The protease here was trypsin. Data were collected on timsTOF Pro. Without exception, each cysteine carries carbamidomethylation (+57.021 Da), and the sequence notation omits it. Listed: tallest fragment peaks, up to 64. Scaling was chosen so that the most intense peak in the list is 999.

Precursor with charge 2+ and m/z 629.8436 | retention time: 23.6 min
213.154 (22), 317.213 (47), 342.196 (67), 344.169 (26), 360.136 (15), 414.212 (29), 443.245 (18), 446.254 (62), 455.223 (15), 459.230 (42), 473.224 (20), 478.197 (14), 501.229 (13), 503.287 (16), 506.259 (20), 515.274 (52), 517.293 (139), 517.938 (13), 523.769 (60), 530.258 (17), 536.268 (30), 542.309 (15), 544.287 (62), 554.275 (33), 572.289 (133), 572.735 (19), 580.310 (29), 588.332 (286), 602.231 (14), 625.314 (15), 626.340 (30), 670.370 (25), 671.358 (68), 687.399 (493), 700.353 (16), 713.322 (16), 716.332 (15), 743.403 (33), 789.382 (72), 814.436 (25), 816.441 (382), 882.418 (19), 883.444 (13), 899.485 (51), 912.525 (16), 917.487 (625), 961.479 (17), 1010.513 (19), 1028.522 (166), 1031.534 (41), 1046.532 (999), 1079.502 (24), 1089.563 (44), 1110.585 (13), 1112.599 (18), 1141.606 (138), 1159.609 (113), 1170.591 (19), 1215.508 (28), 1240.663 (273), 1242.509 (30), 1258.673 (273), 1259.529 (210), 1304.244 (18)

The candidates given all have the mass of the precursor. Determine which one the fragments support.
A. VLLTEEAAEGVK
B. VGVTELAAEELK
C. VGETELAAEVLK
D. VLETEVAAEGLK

Final answer: D, VLETEVAAEGLK. Matched b and y ions: 6 for A, 4 for B, 4 for C and 15 for D.

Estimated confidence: 0.99
Fragment assignments: y10 = 1046.53; y9 = 917.49; y7 = 687.40; y8 = 816.44; y6 = 588.33; precursor = 1258.67; y10-H2O = 1028.52; y5 = 517.29; y11-H2O = 1141.61; b5 = 572.29; y11 = 1159.61; b6 = 671.36; b3 = 342.20; y4 = 446.25; y10²⁺ = 523.77; y9-H2O = 899.49; y3 = 317.21; b5-H2O = 554.28; y11²⁺ = 580.31; y7-NH3 = 670.37; internal LETE = 473.22; b4 = 443.25; internal ETE = 360.14